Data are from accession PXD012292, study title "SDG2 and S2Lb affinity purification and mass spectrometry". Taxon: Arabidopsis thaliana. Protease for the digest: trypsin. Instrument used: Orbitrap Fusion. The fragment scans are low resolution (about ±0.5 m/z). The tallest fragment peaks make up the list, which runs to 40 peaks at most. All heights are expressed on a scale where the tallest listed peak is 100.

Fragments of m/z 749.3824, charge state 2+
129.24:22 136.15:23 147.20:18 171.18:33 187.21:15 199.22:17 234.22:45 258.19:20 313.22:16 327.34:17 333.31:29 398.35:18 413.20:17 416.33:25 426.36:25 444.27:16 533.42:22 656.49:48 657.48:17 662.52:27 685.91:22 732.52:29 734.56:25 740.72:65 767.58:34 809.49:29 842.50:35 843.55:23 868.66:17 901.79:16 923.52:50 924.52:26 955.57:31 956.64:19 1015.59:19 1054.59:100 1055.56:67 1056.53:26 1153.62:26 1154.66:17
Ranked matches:
  LGSSVMNFETVVSK, 99%
Monoisotopic mass: 1496.7545 Da
Bonds covered: 11 of 13
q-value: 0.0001
Organism: Arabidopsis thaliana
Measured neutral mass: 1496.750 Da
Stretches of unproven order: L1-G2, T10-V11
Explained peaks: 129.24 [y1-H2O] | 147.20 [y1] | 171.18 [b2] | 234.22 [y2] | 258.19 [b3] | 327.34 [b4-H2O] | 333.31 [y3] | 416.33 [a5] | 426.36 [b5-H2O] | 444.27 [b5] | 533.42 [y5] | 662.52 [y6] | 740.72 [precursor-H2O++] | 809.49 [y7] | 923.52 [y8] | 924.52 [y8 isotope] | 1054.59 [y9] | 1055.56 [y9 isotope] | 1153.62 [y10] | 1154.66 [y10 isotope]